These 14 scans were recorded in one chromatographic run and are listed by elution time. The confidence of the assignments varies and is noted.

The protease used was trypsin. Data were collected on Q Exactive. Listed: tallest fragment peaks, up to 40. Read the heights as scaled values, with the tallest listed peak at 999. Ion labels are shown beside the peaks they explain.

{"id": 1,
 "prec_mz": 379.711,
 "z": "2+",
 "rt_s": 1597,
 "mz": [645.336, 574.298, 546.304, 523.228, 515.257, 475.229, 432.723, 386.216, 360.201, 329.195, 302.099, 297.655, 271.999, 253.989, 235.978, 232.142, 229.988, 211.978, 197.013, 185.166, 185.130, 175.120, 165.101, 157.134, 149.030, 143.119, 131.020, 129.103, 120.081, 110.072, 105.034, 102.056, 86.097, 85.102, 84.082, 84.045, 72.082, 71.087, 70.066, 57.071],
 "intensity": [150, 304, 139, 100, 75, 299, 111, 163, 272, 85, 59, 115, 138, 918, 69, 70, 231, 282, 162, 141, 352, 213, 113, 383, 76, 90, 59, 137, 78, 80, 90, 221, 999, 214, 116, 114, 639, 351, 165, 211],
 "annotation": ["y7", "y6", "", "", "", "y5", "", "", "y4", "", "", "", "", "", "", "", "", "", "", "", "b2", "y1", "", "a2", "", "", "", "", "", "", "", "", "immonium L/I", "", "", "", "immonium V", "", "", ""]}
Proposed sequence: LAVDGGAR
Match confidence: highly likely
Calculated monoisotopic mass: 757.4083 Da
Residues the ladder does not order: G5-A7

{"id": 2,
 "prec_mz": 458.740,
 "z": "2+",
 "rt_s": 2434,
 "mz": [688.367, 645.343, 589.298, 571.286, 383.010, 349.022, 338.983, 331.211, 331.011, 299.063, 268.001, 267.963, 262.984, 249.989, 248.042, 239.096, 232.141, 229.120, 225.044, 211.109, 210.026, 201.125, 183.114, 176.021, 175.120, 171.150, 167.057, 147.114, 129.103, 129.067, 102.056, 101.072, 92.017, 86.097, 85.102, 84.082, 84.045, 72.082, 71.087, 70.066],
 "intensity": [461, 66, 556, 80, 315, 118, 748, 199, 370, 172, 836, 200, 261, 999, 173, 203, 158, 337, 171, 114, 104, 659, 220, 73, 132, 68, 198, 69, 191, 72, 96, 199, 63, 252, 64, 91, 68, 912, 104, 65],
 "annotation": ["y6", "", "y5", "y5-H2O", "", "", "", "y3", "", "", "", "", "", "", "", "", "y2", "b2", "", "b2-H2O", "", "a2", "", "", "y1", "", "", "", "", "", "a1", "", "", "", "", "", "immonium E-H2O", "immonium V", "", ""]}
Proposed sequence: EVVEEVGR
Match confidence: highly likely
Calculated monoisotopic mass: 915.4662 Da
Residues the ladder does not order: E1-V2

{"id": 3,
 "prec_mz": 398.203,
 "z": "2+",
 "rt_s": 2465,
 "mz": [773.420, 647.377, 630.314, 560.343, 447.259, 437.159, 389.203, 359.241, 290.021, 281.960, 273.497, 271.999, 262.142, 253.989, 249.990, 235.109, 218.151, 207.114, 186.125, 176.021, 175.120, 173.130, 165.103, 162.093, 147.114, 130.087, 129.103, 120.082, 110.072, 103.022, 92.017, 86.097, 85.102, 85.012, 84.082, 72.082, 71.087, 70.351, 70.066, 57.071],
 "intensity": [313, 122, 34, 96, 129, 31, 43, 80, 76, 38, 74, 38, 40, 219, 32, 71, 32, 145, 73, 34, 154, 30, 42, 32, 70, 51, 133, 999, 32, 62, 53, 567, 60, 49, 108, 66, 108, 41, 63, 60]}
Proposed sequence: none found

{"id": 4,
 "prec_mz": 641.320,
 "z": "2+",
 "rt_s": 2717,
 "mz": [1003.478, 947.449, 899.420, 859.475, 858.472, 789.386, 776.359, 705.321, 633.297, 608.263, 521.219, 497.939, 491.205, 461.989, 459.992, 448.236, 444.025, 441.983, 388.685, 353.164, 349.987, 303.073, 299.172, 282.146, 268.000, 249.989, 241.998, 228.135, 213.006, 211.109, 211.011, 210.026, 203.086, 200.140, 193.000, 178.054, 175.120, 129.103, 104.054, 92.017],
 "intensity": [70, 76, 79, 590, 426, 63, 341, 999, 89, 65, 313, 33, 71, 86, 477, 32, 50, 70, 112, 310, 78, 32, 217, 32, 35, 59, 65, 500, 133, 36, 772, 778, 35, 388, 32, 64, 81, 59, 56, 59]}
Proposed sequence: none found

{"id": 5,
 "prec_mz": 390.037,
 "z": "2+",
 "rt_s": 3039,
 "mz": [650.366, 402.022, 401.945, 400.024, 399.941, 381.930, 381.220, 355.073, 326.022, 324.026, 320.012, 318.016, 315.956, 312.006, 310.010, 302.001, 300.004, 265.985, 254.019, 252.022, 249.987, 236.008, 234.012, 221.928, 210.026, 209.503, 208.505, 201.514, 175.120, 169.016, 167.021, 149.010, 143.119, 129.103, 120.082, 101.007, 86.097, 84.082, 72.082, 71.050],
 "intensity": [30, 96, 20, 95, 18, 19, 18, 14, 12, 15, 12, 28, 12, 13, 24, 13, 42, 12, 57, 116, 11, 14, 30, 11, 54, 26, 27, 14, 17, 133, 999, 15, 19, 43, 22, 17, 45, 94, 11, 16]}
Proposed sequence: not identified

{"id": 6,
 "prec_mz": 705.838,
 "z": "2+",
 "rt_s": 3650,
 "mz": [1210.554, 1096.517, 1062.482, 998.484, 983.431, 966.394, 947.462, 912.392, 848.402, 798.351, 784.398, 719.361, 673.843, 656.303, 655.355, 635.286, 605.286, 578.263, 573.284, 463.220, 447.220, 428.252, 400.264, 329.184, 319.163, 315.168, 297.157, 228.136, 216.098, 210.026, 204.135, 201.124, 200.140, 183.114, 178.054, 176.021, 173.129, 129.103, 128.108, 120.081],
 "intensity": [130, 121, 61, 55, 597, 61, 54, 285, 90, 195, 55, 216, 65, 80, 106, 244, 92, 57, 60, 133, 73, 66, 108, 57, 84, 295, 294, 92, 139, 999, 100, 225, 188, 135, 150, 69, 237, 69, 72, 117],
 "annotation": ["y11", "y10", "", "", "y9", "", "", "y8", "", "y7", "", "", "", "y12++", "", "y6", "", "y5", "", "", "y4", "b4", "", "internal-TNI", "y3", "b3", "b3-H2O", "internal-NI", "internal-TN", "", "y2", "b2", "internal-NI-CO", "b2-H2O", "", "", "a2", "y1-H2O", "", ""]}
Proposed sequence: VTNIANYGMQDGK
Match confidence: almost certain
Calculated monoisotopic mass: 1409.6609 Da
Residues the ladder does not order: G12-K13

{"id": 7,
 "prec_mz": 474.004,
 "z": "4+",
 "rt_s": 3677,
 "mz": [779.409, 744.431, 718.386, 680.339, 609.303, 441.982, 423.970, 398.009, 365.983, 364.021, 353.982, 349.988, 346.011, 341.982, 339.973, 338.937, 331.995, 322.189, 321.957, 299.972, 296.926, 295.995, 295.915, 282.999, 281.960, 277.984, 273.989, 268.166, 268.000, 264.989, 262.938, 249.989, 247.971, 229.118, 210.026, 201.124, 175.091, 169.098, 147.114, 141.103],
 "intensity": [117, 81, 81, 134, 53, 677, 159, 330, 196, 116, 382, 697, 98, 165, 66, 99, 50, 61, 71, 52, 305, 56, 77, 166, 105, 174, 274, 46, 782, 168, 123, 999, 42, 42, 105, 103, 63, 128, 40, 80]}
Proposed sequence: unidentified

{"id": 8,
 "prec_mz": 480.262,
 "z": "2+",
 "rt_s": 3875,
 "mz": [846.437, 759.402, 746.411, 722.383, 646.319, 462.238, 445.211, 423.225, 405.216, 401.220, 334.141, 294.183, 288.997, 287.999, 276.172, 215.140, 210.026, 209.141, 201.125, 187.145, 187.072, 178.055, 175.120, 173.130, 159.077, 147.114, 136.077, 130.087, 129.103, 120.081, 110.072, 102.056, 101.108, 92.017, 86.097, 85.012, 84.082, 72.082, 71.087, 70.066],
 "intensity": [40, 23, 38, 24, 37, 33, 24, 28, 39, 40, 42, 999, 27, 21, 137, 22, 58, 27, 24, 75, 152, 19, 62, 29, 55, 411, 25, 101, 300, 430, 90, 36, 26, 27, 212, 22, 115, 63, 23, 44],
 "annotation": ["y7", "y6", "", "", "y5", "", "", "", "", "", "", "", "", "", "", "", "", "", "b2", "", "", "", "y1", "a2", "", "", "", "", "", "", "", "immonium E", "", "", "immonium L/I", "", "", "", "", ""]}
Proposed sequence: ISINEIDR
Match confidence: about even
Runners-up: LSLIADGDR [less likely]

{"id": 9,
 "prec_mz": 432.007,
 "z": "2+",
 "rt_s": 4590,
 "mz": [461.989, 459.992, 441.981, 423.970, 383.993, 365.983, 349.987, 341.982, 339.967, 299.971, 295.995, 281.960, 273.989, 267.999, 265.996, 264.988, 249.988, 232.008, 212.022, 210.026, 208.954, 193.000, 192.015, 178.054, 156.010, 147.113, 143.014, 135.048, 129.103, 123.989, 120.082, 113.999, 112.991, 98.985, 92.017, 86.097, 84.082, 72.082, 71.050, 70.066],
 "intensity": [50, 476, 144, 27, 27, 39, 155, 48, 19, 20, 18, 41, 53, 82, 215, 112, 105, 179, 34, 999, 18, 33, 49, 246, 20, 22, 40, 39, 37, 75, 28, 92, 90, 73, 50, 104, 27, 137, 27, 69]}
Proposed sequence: none found

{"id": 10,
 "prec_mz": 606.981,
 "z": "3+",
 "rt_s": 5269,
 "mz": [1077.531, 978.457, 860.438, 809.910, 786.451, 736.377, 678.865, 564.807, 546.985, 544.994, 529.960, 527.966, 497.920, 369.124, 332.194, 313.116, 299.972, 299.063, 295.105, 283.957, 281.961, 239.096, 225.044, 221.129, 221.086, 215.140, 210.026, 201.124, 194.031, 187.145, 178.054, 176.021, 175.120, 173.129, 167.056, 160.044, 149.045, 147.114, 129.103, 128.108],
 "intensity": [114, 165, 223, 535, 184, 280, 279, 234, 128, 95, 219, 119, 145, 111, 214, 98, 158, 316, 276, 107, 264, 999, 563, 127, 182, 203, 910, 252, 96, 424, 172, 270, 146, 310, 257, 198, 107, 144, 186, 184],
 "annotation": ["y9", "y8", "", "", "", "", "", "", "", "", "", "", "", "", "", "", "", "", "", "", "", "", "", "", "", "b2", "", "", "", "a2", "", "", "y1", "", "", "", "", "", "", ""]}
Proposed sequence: TLVDGQKVTFDVEPDR
Match confidence: highly likely
Calculated monoisotopic mass: 1817.9159 Da
Residues the ladder does not order: T1-L2, V3-K7, T9-D15

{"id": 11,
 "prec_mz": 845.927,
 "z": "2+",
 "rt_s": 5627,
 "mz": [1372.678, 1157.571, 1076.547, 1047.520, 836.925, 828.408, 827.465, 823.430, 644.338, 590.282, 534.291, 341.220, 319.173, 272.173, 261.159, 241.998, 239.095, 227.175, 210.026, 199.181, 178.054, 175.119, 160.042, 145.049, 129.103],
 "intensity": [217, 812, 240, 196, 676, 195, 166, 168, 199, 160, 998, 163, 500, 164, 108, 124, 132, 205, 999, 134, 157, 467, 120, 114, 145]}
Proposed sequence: not identified

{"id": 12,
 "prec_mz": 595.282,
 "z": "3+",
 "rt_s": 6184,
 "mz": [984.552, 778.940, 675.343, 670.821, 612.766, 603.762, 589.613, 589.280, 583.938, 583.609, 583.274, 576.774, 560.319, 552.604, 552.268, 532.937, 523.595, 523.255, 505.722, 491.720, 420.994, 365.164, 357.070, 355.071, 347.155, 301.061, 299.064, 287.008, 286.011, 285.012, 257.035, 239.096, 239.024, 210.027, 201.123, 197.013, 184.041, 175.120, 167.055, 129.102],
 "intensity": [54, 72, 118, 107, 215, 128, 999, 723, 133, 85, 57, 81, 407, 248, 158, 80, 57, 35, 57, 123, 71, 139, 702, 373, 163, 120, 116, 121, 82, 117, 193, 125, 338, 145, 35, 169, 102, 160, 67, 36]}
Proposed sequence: no peptide assigned

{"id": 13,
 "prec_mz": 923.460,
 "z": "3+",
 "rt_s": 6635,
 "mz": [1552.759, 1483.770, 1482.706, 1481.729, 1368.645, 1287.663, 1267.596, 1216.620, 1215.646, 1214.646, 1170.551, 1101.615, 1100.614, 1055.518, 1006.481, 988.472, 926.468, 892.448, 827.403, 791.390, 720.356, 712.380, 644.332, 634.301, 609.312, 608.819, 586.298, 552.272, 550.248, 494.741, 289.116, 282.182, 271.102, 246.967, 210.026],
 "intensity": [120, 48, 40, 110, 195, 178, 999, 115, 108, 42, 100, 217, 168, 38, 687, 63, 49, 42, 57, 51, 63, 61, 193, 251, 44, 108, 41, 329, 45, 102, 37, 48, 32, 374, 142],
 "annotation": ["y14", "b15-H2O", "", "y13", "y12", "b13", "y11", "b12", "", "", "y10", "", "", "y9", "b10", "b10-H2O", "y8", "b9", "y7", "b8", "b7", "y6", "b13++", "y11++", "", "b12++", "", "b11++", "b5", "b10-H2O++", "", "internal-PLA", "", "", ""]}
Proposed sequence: [-17.0265]-QVAMHVAATNPLALTPDEVDATHVER
Match confidence: almost certain
Calculated monoisotopic mass: 2767.3599 Da
Residues the ladder does not order: Q1-H5, V6-A7, A21-R26

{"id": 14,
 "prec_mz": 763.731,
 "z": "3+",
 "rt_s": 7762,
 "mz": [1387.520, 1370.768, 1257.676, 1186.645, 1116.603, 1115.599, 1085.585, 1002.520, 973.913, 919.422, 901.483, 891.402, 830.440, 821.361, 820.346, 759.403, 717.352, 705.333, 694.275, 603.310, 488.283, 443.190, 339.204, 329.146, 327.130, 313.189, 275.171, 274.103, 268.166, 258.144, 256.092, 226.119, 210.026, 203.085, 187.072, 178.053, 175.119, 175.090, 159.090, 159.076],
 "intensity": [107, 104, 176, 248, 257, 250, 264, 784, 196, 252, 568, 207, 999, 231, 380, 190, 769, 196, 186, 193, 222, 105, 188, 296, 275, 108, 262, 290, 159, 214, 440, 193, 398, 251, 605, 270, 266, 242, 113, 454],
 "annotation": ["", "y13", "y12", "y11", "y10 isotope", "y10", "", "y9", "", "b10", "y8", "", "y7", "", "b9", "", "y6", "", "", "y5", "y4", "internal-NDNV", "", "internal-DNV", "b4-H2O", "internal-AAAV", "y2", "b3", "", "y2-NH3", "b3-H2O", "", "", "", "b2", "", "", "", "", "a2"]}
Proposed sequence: GESAFDAAAVLAALTALNDNVQK
Match confidence: almost certain
Calculated monoisotopic mass: 2288.1648 Da
Residues the ladder does not order: G1-E2, A4-A9, N20-V21, Q22-K23